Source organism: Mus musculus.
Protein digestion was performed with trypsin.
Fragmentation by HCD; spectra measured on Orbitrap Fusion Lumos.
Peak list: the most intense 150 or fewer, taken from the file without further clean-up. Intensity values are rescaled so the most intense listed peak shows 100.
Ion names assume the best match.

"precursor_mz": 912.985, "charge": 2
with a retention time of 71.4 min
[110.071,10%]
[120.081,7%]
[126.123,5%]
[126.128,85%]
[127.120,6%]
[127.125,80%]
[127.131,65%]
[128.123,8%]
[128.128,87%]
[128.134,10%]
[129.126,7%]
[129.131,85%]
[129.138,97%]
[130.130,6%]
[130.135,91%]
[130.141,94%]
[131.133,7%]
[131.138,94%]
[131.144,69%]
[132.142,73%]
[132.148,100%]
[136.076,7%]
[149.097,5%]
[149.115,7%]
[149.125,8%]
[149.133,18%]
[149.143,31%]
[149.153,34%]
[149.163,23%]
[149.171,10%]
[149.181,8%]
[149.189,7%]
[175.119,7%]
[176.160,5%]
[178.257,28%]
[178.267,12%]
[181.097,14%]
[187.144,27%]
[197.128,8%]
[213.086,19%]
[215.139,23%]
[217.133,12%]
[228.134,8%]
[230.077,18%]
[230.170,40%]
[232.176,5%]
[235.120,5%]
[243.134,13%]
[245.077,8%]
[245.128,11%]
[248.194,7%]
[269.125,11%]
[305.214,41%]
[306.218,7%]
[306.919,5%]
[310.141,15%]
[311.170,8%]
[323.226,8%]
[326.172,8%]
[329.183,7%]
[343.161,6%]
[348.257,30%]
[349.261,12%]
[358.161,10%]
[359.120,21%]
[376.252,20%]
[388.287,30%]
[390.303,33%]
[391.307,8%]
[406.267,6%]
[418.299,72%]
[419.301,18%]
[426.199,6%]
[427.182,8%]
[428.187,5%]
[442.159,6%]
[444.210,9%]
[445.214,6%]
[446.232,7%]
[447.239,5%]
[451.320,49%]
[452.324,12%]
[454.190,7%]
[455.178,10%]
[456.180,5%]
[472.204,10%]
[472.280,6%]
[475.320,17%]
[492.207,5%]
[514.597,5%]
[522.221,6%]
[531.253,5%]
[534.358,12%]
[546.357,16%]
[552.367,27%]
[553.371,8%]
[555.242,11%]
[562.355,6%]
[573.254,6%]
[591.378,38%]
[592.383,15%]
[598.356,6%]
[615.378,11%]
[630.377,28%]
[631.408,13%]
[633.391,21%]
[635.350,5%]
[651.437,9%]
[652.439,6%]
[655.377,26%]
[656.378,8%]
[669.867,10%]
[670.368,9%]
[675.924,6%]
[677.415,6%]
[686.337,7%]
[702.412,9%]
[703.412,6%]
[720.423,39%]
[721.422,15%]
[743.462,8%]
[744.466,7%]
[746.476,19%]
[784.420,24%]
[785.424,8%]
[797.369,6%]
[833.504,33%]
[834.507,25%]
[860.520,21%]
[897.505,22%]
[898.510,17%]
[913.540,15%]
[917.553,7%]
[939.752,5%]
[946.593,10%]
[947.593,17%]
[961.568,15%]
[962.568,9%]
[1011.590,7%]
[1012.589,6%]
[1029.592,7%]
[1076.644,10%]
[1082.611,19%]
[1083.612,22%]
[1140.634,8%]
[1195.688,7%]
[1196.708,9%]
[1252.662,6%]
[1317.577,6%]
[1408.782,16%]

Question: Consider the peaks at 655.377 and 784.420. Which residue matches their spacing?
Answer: The step is 129.043; glutamate (E) has residue mass 129.043 and matches it.

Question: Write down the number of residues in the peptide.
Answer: 13 residues in total.

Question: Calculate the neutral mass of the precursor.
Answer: Neutral mass: 1823.955 Da; formula: (m/z − 1.00728) × 2.

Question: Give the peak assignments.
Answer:
  451.320 y1
  598.356 y2
  655.377 y3
  784.420 y4
  897.505 y5
  215.139 b2
  329.183 b3
  444.210 b4
  573.254 b5
  686.337 b6
  534.358 y2-CH4SO
  591.378 y3-CH4SO
  720.423 y4-CH4SO
  833.504 y5-CH4SO
  946.593 y6-CH4SO
  197.128 b2-H2O
  311.170 b3-H2O
  426.199 b4-H2O
  427.182 b4-NH3
  555.242 b5-H2O
  797.369 b7-H2O
  187.144 a2
  305.214 tag ion
  126.123 reporter
  126.128 reporter
  127.120 reporter
  127.125 reporter
  127.131 reporter
  128.123 reporter
  128.128 reporter
  128.134 reporter
  129.126 reporter
  129.131 reporter
  129.138 reporter
  130.130 reporter
  130.135 reporter
  130.141 reporter
  131.133 reporter
  131.138 reporter
  131.144 reporter
  132.142 reporter
  132.148 reporter
  306.218 tag ion iso1
  452.324 y1 iso1
  592.383 y3-CH4SO iso1
  656.378 y3 iso1
  721.422 y4-CH4SO iso1
  785.424 y4 iso1
  834.507 y5-CH4SO iso1
  898.510 y5 iso1

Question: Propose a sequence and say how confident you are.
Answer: TLNDELEIIEGM[Oxidation]K[TMTpro] - almost certain